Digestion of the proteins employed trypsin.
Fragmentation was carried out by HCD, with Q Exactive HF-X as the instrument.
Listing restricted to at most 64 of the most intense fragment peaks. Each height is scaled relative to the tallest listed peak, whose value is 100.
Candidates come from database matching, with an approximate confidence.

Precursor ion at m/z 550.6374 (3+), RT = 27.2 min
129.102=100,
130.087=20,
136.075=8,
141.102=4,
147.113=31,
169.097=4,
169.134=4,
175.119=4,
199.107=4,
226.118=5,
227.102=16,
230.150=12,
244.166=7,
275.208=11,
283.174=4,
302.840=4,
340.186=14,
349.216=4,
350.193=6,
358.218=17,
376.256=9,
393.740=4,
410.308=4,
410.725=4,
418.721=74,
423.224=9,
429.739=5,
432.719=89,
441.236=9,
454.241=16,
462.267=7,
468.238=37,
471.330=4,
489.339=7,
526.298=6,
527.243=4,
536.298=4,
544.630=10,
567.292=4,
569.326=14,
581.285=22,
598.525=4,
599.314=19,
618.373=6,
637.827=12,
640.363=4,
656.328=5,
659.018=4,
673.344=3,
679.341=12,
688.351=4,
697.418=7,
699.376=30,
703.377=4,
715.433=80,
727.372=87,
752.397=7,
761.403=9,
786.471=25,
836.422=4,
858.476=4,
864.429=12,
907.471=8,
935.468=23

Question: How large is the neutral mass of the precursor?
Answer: Result 1648.890 Da; calc: (m/z − 1.00728) × 3.

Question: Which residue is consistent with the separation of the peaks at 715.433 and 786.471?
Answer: Between the peaks lies a gap of 71.038, matching alanine (A), for which the residue mass is 71.037.

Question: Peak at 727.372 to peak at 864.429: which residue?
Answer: The difference is 137.057, which corresponds to histidine (H), residue mass 137.059.

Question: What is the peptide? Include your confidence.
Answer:
1) VDRLDGAHAPELTKK (firm)

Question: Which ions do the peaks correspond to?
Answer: {"y(1)-H2O": 129.10, "y(1)-NH3": 130.09, "int(AP-CO)": 141.10, "y(1)": 147.11, "int(AP)": 169.10, "int(PE-CO)": 199.11, "int(PE)": 227.10, "int(TK)": 230.15, "y(2)": 275.21, "int(PEL)": 340.19, "y(6)-H2O²⁺": 349.22, "y(6)²⁺": 358.22, "y(3)": 376.26, "y(7)²⁺": 393.74, "b(8)²⁺": 432.72, "int(PELT)": 441.24, "y(8)²⁺": 462.27, "b(9)²⁺": 468.24, "y(4)-H2O": 471.33, "y(4)": 489.34, "y(10)²⁺": 526.30, "parent-H2O³⁺": 544.63, "int(PELTK)": 569.33, "b(11)²⁺": 581.29, "b(5)": 599.31, "b(12)²⁺": 637.83, "b(6)": 656.33, "b(13)-H2O²⁺": 679.34, "b(13)²⁺": 688.35, "y(6)-H2O": 697.42, "a(7)": 699.38, "y(6)": 715.43, "b(7)": 727.37, "b(14)²⁺": 752.40, "y(7)": 786.47, "b(8)": 864.43, "a(9)": 907.47, "b(9)": 935.47}

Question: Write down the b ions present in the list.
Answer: b5, b6, b7, b8, b9, b11, b12, b13 and b14.

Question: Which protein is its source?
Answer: Glutaredoxin-3 (Glrx3, Q9CQM9), residues 99 to 113.

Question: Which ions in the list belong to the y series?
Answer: y1, y2, y3, y4, y6, y7, y8 and y10.